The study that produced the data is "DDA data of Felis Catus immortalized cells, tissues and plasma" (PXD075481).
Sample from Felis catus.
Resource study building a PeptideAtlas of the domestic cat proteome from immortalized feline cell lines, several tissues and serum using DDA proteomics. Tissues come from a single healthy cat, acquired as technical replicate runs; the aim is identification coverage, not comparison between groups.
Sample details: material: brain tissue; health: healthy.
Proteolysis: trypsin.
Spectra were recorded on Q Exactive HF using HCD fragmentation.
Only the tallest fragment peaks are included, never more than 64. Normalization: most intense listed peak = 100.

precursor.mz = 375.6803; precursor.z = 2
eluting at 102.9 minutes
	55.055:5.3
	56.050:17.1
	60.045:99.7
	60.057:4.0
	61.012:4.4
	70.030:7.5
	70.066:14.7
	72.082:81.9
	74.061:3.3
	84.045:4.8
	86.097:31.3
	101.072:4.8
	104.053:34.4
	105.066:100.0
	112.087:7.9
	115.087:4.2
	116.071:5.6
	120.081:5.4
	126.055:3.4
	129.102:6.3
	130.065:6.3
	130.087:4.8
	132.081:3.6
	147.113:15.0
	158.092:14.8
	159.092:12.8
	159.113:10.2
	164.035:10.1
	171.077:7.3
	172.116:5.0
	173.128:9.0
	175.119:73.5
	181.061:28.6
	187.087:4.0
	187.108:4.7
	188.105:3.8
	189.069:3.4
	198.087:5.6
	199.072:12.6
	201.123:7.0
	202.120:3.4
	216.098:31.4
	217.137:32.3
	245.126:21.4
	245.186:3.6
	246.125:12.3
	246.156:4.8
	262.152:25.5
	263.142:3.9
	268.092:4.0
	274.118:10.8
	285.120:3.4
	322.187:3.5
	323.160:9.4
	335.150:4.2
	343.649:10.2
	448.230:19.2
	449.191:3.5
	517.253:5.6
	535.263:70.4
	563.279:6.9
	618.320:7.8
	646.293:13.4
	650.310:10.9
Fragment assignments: S immonium = 60.045, a_2 = 101.072, R-NH3 immonium = 112.087, y_1-NH3 = 158.092, W immonium = 159.092, y_1 = 175.119, a_3 = 188.105, b_3-H2O = 198.087, b_3 = 216.098, y_2-NH3 = 245.126, y_2 = 262.152, b_4-H2O = 285.120, y_3 = 448.230, y_4-H2O = 517.253, y_4 = 535.263
Sequence: AGSSWSR
Match probability: 90%
Other candidates: n/a
Modified residues: none; Precursor mass error: +0.5 ppm; Matched intensity: 40%; Backbone bonds with an ion: 4 of 6; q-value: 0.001; Protein: Transmembrane protein 38B (TMEM38B, A0ABI7WTJ4); Protein positions: 69-75; Order not shown by the fragments: A1-S3